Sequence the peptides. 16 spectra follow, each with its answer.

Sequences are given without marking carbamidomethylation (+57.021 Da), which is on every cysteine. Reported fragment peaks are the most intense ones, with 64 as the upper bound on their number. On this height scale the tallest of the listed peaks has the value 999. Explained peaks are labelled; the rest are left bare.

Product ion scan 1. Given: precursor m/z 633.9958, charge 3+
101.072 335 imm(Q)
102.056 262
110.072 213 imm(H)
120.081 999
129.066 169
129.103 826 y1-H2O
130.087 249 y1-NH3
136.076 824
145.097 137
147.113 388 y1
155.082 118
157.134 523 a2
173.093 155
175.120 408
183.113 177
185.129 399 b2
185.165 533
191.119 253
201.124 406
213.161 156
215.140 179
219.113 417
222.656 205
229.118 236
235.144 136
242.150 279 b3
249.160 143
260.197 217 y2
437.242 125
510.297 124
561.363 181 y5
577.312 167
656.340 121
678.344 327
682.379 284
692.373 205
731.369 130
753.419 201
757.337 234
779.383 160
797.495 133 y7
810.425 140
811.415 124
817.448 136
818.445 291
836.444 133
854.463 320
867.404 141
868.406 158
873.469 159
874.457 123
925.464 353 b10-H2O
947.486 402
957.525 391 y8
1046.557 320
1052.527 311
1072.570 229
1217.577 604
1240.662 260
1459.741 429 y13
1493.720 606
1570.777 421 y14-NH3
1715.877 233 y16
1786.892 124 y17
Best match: LAGAQGSNMLCHVSLTLK - 99%
Mods: only the fixed ones; Formula: C80H138N24O25S2; Bond coverage: 9 of 17

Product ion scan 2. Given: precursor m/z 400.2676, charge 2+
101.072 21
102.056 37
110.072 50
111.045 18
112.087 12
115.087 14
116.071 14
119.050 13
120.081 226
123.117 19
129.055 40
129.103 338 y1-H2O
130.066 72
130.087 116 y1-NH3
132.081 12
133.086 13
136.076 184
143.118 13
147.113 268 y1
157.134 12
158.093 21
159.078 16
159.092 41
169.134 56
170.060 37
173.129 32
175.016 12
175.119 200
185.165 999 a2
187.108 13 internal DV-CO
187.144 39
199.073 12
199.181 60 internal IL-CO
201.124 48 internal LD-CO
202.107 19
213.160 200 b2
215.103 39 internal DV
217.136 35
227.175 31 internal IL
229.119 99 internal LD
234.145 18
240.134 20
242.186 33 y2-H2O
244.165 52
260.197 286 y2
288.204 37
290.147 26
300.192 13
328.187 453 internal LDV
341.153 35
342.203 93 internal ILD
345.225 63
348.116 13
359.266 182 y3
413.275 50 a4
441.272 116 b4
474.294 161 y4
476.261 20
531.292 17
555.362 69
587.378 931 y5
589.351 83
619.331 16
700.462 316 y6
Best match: VILDVLK - 99%
Mods: none; Formula: C38H70N8O10; Bond coverage: 6 of 6

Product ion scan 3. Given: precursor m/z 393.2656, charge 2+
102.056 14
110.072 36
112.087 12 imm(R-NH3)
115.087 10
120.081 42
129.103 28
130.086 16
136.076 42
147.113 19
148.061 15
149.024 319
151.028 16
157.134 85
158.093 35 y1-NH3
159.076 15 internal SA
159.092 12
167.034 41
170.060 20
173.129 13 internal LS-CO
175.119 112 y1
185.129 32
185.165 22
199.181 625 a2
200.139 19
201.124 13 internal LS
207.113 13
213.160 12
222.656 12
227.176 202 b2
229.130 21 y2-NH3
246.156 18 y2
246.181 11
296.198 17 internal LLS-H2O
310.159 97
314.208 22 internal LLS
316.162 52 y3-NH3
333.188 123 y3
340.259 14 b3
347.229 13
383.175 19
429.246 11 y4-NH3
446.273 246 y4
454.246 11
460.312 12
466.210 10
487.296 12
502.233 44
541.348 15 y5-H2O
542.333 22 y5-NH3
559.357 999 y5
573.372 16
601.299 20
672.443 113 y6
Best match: LILLSAR - 98%
Mods: none; Formula: C36H68N10O9; Bond coverage: 6 of 6

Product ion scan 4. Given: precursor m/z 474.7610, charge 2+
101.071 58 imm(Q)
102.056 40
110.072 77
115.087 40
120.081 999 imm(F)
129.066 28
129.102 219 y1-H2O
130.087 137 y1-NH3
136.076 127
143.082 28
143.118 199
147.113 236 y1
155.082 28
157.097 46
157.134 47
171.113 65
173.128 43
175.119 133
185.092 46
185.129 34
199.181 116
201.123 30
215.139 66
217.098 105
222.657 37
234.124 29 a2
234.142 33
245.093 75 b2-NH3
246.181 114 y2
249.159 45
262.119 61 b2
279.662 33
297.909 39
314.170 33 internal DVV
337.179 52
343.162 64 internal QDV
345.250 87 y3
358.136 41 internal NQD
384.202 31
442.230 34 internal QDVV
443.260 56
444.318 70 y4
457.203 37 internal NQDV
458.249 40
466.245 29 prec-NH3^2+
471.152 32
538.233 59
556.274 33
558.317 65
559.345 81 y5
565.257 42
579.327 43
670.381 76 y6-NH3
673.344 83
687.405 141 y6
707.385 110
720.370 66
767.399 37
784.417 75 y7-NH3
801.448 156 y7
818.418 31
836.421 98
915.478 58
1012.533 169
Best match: FNQDVVVK - 99%
Mods: none; Formula: C43H69N11O13; Bond coverage: 7 of 7

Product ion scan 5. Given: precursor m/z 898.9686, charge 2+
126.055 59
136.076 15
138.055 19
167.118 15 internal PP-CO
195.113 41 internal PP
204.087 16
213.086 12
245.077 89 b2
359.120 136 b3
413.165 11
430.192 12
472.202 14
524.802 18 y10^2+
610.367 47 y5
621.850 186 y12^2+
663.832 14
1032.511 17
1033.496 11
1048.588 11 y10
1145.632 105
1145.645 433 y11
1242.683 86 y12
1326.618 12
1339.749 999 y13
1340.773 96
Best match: DENVPPPPAAAQPPQIR - 90%
Mods: none; Formula: C79H125N23O25; Bond coverage: 7 of 16

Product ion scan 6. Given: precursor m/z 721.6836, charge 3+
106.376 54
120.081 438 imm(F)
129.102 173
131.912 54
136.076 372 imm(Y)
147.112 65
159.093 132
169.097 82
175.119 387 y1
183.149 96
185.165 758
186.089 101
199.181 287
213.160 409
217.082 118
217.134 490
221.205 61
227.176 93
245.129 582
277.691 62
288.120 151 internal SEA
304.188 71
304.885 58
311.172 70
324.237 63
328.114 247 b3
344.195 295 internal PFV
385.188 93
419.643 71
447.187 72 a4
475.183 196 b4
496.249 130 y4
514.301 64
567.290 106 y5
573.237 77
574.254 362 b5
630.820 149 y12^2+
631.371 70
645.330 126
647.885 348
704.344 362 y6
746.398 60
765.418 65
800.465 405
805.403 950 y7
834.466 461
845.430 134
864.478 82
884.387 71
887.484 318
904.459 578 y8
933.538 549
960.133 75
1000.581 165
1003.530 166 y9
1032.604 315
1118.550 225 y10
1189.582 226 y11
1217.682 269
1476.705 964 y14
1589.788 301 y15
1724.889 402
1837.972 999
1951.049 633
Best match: DDPFVISEAADVVTHAASYR - 99%
Mods: none; Formula: C95H143N25O33; Bond coverage: 14 of 19

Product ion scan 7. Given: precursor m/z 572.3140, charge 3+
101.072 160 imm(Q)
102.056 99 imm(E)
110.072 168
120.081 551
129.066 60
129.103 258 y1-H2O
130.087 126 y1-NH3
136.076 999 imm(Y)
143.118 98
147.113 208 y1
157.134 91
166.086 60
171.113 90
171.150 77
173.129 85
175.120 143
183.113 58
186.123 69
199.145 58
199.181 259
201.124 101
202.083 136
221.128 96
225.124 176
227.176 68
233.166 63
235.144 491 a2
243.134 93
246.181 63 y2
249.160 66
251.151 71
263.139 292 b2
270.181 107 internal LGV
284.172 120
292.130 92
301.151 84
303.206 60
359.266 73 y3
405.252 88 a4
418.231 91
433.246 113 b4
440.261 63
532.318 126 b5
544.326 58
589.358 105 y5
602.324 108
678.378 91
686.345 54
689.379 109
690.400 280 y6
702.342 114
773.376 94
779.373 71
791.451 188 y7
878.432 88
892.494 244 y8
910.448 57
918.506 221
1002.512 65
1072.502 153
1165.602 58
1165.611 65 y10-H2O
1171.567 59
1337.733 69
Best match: VYLGVYQTTTTELVK - 99%
Mods: none; Formula: C79H127N17O25; Bond coverage: 10 of 14

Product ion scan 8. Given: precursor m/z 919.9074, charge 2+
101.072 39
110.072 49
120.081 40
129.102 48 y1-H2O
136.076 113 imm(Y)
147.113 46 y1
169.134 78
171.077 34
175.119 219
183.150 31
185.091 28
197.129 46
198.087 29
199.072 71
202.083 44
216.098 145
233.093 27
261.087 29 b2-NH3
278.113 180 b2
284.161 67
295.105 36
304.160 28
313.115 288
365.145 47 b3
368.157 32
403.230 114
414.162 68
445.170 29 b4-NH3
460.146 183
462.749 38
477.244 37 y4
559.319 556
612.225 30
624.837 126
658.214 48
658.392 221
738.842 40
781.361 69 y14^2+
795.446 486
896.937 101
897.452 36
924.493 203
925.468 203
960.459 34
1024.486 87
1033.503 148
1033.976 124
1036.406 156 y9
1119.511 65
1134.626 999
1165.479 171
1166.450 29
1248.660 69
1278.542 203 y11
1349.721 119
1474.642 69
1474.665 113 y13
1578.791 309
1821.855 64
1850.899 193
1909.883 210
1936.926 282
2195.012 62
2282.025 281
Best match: YNSPVLEDGEEESGWK - 90%
Mods: none; Formula: C80H115N19O31; Bond coverage: 6 of 15

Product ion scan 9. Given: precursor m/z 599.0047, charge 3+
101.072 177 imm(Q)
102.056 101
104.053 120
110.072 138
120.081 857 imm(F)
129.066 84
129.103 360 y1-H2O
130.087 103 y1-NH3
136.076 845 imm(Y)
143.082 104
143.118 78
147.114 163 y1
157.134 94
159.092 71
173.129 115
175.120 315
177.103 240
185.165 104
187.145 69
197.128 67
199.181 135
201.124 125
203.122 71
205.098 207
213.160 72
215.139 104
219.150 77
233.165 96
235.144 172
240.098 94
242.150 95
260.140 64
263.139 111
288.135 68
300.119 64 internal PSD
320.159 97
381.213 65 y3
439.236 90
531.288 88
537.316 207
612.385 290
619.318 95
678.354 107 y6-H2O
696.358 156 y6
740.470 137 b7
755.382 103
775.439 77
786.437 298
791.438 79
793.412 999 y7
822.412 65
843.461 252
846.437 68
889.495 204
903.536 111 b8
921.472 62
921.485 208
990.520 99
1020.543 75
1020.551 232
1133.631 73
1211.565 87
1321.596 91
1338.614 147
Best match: LKGQTVLYVPSDLFSK - 90%
Mods: none; Formula: C84H135N19O24; Bond coverage: 6 of 15

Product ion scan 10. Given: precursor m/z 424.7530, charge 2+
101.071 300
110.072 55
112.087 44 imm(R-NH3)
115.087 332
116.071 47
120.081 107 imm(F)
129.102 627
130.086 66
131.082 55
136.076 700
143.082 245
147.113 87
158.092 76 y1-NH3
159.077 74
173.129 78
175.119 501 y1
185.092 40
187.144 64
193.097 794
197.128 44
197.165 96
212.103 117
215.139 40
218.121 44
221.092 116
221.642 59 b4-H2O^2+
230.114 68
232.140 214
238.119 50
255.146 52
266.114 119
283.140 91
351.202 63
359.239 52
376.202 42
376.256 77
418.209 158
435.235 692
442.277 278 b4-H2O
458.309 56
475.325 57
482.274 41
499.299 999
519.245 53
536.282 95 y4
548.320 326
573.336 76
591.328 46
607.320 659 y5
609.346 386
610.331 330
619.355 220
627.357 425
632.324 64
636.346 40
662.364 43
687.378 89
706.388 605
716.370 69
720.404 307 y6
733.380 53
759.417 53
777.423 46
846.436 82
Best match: KIAFVDR - 95%
Mods: none; Formula: C39H65N11O10; Bond coverage: 4 of 6

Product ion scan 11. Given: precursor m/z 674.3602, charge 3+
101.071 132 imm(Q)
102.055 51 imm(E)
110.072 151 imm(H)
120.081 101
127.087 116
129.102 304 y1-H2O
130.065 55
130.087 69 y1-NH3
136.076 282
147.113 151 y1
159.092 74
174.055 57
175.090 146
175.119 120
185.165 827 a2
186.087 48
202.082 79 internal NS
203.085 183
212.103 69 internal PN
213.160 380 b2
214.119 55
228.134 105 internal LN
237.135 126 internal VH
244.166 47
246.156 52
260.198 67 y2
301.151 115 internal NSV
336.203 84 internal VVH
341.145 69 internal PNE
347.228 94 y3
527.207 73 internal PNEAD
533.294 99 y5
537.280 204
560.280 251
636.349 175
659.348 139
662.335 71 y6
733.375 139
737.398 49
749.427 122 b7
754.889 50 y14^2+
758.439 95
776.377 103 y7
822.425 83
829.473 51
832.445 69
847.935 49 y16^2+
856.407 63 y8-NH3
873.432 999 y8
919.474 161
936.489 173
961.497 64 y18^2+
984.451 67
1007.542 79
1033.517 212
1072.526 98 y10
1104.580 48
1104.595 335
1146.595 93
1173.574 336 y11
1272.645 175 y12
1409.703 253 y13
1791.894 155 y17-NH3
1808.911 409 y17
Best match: VLNSVVHVTAQPNEADSLK - 99%
Mods: none; Formula: C87H145N25O30; Bond coverage: 15 of 18

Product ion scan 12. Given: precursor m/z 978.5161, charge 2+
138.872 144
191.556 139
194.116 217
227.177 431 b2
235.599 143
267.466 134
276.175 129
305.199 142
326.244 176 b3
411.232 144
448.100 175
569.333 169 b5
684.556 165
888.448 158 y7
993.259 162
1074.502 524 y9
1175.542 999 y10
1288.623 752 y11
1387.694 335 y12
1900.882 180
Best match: LLVQDVLTDAVEEVEQR - 90%
Mods: none; Formula: C84H142N22O31; Bond coverage: 7 of 16

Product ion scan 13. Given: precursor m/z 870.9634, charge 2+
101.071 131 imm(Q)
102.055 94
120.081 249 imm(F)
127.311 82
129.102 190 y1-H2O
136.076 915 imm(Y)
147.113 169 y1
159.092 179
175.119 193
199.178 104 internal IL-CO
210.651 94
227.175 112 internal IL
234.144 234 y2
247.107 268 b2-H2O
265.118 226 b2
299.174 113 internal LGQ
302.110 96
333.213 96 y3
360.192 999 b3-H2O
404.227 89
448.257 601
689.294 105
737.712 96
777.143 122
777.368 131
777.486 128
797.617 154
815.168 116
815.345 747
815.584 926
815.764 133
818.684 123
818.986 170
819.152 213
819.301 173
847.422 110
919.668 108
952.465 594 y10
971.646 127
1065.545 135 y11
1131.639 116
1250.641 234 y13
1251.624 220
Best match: YTILGQLGDGSFGVVSK - 90%
Mods: none; Formula: C79H125N19O25; Bond coverage: 7 of 16

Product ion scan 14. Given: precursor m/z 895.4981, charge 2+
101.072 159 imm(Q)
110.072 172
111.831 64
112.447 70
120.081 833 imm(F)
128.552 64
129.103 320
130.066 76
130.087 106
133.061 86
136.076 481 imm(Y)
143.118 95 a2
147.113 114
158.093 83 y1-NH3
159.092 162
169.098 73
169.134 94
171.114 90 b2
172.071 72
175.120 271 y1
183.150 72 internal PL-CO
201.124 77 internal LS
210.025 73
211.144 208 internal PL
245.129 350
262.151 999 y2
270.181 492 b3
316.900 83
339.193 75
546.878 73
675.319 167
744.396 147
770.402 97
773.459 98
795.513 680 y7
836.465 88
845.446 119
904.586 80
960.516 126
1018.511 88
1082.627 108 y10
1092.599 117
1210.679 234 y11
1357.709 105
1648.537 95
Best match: VAVYFQDATPLPLLSR - 90%
Mods: none; Formula: C84H132N20O23; Bond coverage: 7 of 15

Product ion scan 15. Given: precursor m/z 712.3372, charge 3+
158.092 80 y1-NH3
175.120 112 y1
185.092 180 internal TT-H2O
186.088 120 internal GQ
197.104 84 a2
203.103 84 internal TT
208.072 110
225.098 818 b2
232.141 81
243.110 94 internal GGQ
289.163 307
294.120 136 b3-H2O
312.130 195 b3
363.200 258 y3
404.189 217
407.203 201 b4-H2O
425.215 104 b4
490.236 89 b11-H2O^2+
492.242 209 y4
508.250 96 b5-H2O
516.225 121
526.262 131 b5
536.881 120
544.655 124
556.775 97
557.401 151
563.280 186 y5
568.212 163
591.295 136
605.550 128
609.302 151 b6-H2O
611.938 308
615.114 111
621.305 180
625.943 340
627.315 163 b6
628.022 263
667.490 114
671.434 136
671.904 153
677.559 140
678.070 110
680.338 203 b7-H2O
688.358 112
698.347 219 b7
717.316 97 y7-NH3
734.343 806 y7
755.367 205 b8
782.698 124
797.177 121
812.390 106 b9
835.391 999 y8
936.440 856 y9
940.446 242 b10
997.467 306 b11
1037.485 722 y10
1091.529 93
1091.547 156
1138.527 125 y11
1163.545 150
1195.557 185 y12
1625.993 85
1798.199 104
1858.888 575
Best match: SHSITTAGGQGTTTTNGAETSR - 99%
Mods: none; Formula: C83H139N29O37; Bond coverage: 18 of 21

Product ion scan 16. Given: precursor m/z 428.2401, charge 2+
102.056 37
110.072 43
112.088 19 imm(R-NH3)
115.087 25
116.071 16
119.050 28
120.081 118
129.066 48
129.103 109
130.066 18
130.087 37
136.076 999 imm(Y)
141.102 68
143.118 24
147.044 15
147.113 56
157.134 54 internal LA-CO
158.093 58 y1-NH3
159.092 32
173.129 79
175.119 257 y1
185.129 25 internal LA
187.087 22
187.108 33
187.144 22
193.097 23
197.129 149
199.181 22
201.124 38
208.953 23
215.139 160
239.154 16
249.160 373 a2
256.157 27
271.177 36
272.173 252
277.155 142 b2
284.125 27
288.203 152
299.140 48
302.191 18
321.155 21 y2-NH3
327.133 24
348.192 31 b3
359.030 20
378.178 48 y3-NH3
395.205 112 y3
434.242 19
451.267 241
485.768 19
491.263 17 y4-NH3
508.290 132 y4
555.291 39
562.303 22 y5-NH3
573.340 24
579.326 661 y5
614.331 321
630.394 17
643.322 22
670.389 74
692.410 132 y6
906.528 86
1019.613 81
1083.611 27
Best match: YLAIGYR - 98%
Mods: none; Formula: C41H62N10O10; Bond coverage: 5 of 6

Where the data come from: Sampled organism(s): Trypanosoma brucei. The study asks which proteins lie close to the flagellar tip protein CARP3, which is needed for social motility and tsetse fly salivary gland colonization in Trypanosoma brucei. Peptides were produced with trypsin as the protease. Mass spectrometer: Q Exactive. Peaks come from MaxQuant's processed lists, in which most multiply charged fragments are given as 1+.